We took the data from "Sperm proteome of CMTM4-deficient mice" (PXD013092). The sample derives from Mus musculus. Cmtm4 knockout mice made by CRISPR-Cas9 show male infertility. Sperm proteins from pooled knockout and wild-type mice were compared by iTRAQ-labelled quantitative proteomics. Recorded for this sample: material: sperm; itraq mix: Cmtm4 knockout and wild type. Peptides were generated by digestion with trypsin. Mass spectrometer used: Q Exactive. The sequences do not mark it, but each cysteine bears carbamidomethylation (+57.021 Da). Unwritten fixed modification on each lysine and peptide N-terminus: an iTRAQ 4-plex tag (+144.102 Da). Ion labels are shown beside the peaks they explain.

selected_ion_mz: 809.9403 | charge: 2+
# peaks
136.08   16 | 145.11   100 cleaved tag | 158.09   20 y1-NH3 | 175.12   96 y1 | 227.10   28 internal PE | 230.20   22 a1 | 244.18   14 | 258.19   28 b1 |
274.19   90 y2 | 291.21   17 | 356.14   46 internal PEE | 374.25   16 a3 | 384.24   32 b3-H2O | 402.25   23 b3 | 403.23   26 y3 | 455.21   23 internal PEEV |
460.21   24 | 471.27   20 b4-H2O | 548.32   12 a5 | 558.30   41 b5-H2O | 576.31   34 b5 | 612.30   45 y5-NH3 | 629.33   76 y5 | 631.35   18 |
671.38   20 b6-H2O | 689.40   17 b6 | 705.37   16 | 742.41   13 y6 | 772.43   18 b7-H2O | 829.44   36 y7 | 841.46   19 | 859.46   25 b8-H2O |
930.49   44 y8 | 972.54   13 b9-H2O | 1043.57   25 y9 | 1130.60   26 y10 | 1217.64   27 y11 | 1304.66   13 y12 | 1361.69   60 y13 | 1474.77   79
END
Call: LGSSSLTSIPEEVR (99%)
Modifications: only the fixed ones
Molecular formula: C66[13C]3H119N18[15N]O25
Calculated monoisotopic mass: 1617.8696 Da
Mass error: -2.2 ppm
Intensity explained: 85%
Bond coverage: 12 of 13
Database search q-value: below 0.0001
Precursor neutral mass: 1617.866 Da
Order taken from the database: P10-E11